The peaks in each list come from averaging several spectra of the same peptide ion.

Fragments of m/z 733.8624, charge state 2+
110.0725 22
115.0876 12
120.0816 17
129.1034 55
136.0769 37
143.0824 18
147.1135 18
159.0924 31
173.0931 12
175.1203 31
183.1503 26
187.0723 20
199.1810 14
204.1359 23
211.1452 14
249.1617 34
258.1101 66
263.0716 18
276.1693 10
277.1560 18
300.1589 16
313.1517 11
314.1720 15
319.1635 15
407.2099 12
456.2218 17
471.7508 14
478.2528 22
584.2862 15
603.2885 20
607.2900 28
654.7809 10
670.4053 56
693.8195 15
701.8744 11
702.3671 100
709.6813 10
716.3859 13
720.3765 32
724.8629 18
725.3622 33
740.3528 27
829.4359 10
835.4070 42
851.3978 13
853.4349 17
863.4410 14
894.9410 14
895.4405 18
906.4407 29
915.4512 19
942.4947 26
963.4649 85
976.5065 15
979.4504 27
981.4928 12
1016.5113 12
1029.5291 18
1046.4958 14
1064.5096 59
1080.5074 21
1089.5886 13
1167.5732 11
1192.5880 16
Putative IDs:
1. EGLWQIHFHDGK | firm
Modified residues: none
Formula: C68H95N19O18
Share of listed intensity explained: 26%
Backbone bonds with an ion: 10 of 11
Residues the ladder does not order: E1-G2
Annotated peaks: y1-H2O (129.1034), precursor-NH3++ (725.3622), W immonium (159.0924), y6 (740.3528), y2 (204.1359), H immonium (110.0725), y5 (603.2885), b2 (187.0723), y1 (147.1135), precursor-H2O++ (724.8629), F immonium (120.0816), y7 (853.4349), y4 (456.2218), b3 (300.1589), y3 (319.1635), y9++ (584.2862), y8 (981.4928), y9 (1167.5732)

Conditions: The sample was obtained from Escherichia coli. These are HCD spectra.